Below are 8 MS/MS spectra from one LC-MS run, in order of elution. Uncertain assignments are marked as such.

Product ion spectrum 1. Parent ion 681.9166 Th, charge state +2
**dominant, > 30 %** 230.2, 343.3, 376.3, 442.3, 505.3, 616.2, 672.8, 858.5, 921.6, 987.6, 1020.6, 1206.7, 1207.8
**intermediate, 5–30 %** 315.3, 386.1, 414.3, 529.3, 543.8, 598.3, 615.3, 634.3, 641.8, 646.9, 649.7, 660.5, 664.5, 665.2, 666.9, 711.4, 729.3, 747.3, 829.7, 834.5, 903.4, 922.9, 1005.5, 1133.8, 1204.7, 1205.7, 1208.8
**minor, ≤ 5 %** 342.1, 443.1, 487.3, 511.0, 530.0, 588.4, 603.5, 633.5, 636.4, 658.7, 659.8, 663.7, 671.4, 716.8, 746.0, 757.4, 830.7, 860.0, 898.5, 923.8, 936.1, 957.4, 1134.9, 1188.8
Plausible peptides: {"[TMT6plex]-IVSSIEQ[Deamidated]K[TMT6plex]": 0.99}
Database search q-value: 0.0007
Peaks accounted for: {"a1+": 315.3, "b1+": 343.3, "y1+": 376.3, "a2+": 414.3, "b2+": 442.3, "b2+ isotope": 443.1, "y2-H2O+": 487.3, "y2+": 505.3, "b3+": 529.3, "a4+": 588.4, "b4-H2O+": 598.3, "b4+": 616.2, "y3+": 634.3, "prec-H2O++": 672.8, "b5-H2O+": 711.4, "b5+ or y4-H2O+": 729.3, "y4+": 747.3, "y5+": 834.5, "b6+": 858.5, "y6-H2O+": 903.4, "y6+": 921.6, "b7+": 987.6, "y7+": 1020.6}

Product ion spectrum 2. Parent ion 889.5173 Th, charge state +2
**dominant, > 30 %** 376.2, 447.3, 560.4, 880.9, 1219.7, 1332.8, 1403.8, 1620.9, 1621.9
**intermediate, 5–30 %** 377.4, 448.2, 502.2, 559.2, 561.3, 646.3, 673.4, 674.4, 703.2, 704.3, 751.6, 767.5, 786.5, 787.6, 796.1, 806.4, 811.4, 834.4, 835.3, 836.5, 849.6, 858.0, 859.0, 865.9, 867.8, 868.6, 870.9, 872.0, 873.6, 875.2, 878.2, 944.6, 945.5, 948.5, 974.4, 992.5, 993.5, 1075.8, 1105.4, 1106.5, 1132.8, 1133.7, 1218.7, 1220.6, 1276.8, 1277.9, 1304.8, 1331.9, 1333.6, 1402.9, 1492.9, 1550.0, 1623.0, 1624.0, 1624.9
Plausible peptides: {"[TMT6plex]-GGGTGSGMGTLLIAK[TMT6plex]": 0.99}
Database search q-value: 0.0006
Peaks accounted for: {"y1+": 376.2, "y2+": 447.3, "y2+ isotope": 448.2, "b4+": 502.2, "b5+": 559.2, "y3+": 560.4, "y3+ isotope": 561.3, "b6+": 646.3, "y4+": 673.4, "b7+": 703.2, "y5+": 786.5, "y5+ isotope": 787.6, "a8+": 806.4, "b8+": 834.4, "b8+ isotope": 835.3, "prec-H2O++": 880.9, "y7+": 944.6, "b10-H2O+": 974.4, "b10+": 992.5, "y8+": 1075.8, "b11+": 1105.4, "y9+": 1132.8, "b12+": 1218.7, "y10+": 1219.7, "y10+ isotope": 1220.6, "y11+": 1276.8, "b14+": 1402.9}

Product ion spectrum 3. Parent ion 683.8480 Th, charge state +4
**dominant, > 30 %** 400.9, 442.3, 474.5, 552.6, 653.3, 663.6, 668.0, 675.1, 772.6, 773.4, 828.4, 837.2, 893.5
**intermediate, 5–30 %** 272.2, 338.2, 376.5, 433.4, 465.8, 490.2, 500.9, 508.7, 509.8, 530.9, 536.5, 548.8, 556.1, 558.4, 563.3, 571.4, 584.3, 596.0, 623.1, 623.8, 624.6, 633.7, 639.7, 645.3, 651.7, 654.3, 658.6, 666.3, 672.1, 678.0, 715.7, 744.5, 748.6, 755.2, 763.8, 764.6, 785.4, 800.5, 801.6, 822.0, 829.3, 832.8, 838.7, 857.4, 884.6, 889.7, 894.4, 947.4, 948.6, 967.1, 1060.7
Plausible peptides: {"[TMT6plex]-VIPNFM[Oxidation]IQGGDFTHHN[Deamidated]GMGGK[TMT6plex]": 0.95}
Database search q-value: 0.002
Peaks accounted for: {"b2+": 442.3, "y7++": 465.8, "y3+": 490.2, "b10++": 651.7, "b4+": 653.3, "b4+ isotope": 654.3, "y10++": 658.6, "y11++": 715.7, "y12++": 744.5, "y13++": 773.4, "b5+": 800.5, "y14++": 837.2, "y15++": 893.5, "b6+": 947.4, "y16++": 967.1, "b7+": 1060.7}

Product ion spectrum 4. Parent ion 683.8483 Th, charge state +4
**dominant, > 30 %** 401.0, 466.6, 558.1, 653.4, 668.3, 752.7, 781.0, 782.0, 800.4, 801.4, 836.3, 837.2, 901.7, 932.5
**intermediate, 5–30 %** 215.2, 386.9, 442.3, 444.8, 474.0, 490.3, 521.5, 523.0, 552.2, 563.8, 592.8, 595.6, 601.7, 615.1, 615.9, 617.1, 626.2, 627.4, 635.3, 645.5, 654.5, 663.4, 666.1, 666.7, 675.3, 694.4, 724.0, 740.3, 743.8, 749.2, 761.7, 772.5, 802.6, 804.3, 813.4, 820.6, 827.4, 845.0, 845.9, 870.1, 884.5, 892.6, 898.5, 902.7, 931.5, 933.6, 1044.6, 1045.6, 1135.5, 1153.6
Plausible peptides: {"[TMT6plex]-VIPNFMIQGGDFTHHN[Deamidated]GM[Oxidation]GGK[TMT6plex]": 0.95}
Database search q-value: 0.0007
Peaks accounted for: {"b2+": 442.3, "y10+++": 444.8, "y7++": 474.0, "y3+": 490.3, "b7++": 523.0, "y14+++": 563.8, "y9++": 592.8, "b4+": 653.4, "b4+ isotope": 654.5, "y10++": 666.7, "y5+": 694.4, "y11++": 724.0, "y12++": 752.7, "y13++": 781.0, "b5+": 800.4, "y14++": 845.0, "y15-H2O++": 892.6, "y15++": 901.7, "b6+": 931.5, "b7+": 1044.6}

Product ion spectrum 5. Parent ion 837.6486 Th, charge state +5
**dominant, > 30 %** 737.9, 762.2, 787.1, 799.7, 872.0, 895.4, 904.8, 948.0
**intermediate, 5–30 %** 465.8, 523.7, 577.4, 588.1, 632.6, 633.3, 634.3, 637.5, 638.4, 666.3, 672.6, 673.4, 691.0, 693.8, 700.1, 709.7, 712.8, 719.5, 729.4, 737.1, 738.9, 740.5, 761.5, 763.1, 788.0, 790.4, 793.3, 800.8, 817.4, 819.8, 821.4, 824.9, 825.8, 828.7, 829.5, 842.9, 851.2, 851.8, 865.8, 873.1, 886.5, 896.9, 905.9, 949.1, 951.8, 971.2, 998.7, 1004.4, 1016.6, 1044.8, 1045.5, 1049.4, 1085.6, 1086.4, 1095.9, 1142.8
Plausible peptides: {"[TMT6plex]-NLHLDDK[TMT6plex]YPGVAN[Deamidated]VTGEISEVEAVEDGPRPFK[TMT6plex]": 0.50, "[TMT6plex]-N[Deamidated]LHLDDK[TMT6plex]YPGVANVTGEISEVEAVEDGPRPFK[TMT6plex]": 0.30}
The peaks do not settle the modification site.
Peaks accounted for for the leading candidate: {"y6++": 465.8, "b3-NH3+": 577.4, "y8++": 588.1, "y9++": 637.5, "b8++": 729.4, "y11++": 737.9, "b17+++": 762.2, "y12++": 787.1, "b18+++": 799.7, "b19+++": 828.7, "y14++": 895.4, "b21+++": 904.8, "b22+++": 948.0, "b24+++": 1004.4, "y17++": 1044.8, "y7+": 1045.5, "b15++": 1049.4}

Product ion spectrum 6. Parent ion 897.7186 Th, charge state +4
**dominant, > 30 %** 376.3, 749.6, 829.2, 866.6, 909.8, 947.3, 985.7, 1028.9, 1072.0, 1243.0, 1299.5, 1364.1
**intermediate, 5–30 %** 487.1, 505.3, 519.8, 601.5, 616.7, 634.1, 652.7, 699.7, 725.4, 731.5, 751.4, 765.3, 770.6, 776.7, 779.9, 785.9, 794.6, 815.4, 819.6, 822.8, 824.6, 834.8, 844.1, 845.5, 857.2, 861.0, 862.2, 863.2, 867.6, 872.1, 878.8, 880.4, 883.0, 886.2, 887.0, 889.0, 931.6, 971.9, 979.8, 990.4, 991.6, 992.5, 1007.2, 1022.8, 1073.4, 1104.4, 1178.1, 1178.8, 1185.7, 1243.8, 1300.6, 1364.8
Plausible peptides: {"[TMT6plex]-TDQLTHLYTLIVHPDN[Deamidated]TYEIQIDEEK[TMT6plex]": 0.55, "[TMT6plex]-TDQLTHLYTLIVHPDNTYEIQ[Deamidated]IDEEK[TMT6plex]": 0.30}
The peaks do not settle the modification site.
Peaks accounted for for the leading candidate: {"y1+": 376.3, "y2+": 505.3, "b7++": 519.8, "b8++": 601.5, "y3+": 634.1, "y4+": 749.6, "b11++": 765.3, "b19+++": 829.2, "y5+": 862.2, "y5+ isotope": 863.2, "b13++": 883.0, "b21+++": 909.8, "b14++": 931.6, "b22+++": 947.3, "b23+++": 985.7, "y6+": 990.4, "b24+++": 1028.9, "b25+++": 1072.0, "b18++": 1178.8, "b19++": 1243.0, "b20++": 1299.5, "b21++": 1364.1}

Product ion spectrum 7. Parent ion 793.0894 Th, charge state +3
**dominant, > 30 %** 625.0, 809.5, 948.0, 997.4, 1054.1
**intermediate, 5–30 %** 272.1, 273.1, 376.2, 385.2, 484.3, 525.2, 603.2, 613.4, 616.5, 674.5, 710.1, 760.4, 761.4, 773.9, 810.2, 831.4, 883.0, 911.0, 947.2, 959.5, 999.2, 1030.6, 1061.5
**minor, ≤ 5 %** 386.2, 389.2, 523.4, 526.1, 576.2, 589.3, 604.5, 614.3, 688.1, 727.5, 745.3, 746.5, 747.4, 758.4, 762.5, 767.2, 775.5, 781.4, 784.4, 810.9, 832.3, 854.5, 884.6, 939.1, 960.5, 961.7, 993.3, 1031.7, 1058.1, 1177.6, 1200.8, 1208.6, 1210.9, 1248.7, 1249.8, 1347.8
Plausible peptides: {"[TMT6plex]-GTSQWPYQAVAQAFEVIPR": 0.90}
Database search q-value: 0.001
Peaks accounted for: {"y2+": 272.1, "y3+": 385.2, "y3+ isotope": 386.2, "y4+": 484.3, "b4+": 603.2, "y5+": 613.4, "y5+ isotope": 614.3, "b9++": 625.0, "b10++": 674.5, "b11++": 710.1, "y6+": 760.4, "b12++": 773.9, "b13++": 809.5, "y7+": 831.4, "y7+ isotope": 832.3, "b14++": 883.0, "y8+": 959.5, "y8+ isotope": 960.5, "b16++": 997.4, "y9+": 1030.6, "y9+ isotope": 1031.7, "b8+": 1177.6, "b9+": 1248.7}

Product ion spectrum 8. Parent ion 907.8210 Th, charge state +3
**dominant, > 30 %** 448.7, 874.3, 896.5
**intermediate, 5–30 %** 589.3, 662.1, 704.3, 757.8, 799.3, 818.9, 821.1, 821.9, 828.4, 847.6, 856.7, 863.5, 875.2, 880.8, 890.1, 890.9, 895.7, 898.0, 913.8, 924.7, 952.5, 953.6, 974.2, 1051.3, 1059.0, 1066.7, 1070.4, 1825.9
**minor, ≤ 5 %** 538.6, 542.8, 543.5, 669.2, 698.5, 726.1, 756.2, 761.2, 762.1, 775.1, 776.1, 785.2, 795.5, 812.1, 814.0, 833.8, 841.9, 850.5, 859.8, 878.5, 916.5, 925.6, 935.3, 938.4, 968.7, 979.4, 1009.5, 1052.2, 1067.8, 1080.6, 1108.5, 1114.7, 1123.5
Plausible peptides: {"AFADALDAVPVALAENSGLPPIETLAR": 0.90}
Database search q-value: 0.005
Peaks accounted for: {"y8++": 448.7, "y5+ or b6+": 589.3, "b7+": 704.3, "b16-H2O++": 776.1, "y7+": 799.3, "b17++": 828.4, "b9+": 874.3, "b9+ isotope": 875.2, "y8-H2O+": 878.5, "y8+": 896.5, "b19++": 913.8, "y18++": 924.7, "y19++": 974.2, "y10+": 1066.7, "y10+ isotope": 1067.8, "b11+": 1070.4, "y22-H2O++": 1114.7, "b19+": 1825.9}

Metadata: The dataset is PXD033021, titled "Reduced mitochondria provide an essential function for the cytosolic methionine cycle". Biological source: Paratrimastix pyriformis. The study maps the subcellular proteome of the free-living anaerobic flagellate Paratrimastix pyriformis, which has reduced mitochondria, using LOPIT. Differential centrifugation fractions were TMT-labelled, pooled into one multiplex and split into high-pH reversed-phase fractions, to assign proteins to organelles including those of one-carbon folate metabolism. Experimental condition: material: cells; tmt channels: differential centrifugation subcellular fractions (LOPIT). Enzyme: trypsin. Instrument used: Orbitrap Fusion. Fragmentation used: CID. Fragment tolerance: 0.5 m/z.